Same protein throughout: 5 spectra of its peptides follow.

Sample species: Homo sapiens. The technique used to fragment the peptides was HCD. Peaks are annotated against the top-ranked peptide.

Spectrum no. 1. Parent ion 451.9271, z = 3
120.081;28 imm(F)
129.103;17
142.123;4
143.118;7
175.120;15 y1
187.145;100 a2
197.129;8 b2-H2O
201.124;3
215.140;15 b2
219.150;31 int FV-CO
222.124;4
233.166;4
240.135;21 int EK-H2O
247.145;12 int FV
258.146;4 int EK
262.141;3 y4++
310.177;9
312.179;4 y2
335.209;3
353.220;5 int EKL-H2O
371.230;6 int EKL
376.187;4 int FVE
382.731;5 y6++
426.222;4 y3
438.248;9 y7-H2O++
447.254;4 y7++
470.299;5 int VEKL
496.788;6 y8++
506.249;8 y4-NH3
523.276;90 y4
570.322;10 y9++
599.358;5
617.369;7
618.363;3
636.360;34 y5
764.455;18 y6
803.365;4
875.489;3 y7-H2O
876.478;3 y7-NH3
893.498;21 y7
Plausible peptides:
- TLFVEKLPNHR	99%

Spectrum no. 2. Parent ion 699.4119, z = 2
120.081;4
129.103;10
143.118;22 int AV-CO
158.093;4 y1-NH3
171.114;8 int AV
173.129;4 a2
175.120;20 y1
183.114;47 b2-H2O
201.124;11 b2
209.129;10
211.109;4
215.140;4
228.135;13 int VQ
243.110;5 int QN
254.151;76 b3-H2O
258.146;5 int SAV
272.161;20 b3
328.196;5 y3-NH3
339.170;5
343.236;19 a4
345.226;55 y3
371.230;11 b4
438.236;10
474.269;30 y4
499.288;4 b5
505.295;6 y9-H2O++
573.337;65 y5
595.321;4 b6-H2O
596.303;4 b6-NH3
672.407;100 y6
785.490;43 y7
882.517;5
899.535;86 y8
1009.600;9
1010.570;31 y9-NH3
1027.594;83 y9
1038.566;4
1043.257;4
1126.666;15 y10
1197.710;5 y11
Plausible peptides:
- LSAVQNLVVEGLR	99%

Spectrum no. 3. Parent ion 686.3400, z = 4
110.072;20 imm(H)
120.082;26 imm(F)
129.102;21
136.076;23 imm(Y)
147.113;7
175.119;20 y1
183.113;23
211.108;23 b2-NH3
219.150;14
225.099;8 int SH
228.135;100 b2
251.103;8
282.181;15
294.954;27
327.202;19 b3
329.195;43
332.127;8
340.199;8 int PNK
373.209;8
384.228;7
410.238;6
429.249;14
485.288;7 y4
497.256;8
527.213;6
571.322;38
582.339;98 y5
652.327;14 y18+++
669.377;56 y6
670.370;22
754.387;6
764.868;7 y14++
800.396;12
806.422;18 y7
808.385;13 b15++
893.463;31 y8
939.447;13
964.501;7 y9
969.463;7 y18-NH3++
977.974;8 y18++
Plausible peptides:
- LNVFADQPNKSDATNYASHSPPVNR	99%

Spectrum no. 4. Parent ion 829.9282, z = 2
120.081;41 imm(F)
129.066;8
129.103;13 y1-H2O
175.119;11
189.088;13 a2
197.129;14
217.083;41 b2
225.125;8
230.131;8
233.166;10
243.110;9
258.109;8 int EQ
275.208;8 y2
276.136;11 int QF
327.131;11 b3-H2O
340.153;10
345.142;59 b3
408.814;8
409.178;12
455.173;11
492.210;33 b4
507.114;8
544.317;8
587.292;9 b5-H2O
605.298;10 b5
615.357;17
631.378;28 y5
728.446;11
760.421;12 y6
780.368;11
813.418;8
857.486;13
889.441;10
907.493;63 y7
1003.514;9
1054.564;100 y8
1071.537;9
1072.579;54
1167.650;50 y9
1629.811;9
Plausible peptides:
- SEQFLFFEDQLKK	99%

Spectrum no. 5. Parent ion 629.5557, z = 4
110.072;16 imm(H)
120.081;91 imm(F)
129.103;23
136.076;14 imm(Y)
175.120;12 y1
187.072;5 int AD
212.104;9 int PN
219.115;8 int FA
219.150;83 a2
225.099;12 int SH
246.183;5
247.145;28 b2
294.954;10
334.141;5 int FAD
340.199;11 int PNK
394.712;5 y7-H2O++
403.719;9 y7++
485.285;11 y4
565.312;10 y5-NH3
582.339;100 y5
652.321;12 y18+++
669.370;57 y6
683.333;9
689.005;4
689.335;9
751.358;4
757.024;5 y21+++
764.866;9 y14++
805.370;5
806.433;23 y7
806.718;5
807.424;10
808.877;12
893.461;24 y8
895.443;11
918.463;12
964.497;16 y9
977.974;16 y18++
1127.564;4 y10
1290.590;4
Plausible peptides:
- VFADQPNKSDATNYASHSPPVNR	99%

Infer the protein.
AMSH-like protease (STAMBPL1, Q96FJ0).

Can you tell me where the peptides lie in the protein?
TLFVEKLPNHR (83-93), SEQFLFFEDQLKK (174-186), LNVFADQPNKSDATNYASHSPPVNR (223-247), VFADQPNKSDATNYASHSPPVNR (225-247), LSAVQNLVVEGLR (255-267).

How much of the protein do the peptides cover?
14% coverage, from 62 of 436 residues.